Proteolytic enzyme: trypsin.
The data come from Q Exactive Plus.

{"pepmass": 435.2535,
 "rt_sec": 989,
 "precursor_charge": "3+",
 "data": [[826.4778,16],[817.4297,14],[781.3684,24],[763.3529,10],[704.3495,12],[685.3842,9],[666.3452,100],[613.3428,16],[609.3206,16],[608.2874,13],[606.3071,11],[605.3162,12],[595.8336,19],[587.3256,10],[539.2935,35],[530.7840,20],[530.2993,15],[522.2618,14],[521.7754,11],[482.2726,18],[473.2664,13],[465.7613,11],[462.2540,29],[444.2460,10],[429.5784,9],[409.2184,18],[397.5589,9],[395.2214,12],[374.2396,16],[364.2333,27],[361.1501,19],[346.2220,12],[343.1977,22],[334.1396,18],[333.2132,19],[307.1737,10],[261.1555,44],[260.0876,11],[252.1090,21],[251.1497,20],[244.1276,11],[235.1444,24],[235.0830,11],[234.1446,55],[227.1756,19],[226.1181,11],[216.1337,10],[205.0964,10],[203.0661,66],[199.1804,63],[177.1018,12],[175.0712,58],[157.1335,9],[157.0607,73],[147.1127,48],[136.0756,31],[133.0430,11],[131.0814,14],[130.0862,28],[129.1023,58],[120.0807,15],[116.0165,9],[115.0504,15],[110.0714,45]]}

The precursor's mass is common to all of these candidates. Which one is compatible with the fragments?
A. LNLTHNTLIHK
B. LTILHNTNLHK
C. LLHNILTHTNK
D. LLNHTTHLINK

Choice D (LLNHTTHLINK). The counts of b and y ions that match are 3 for A, 2 for B, 8 for C and 12 for D.

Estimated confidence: 99%
Marked peaks: 147.1127 -> y1 | 261.1555 -> y2 | 131.0814 -> y2(2+) | 374.2396 -> y3 | 826.4778 -> y7 | 482.2726 -> y8(2+) | 539.2935 -> y9(2+) | 595.8336 -> y10(2+) | 397.5589 -> y10(3+) | 227.1756 -> b2 | 817.4297 -> b7 | 409.2184 -> b7(2+) | 465.7613 -> b8(2+) | 129.1023 -> y1-H2O | 130.0862 -> y1-NH3 | 244.1276 -> y2-NH3 | 473.2664 -> y8-H2O(2+) | 530.7840 -> y9-NH3(2+) | 587.3256 -> y10-NH3(2+) | 199.1804 -> a2 | 429.5784 -> precursor-NH3(3+) | 364.2333 -> internal HLI | 110.0714 -> immonium H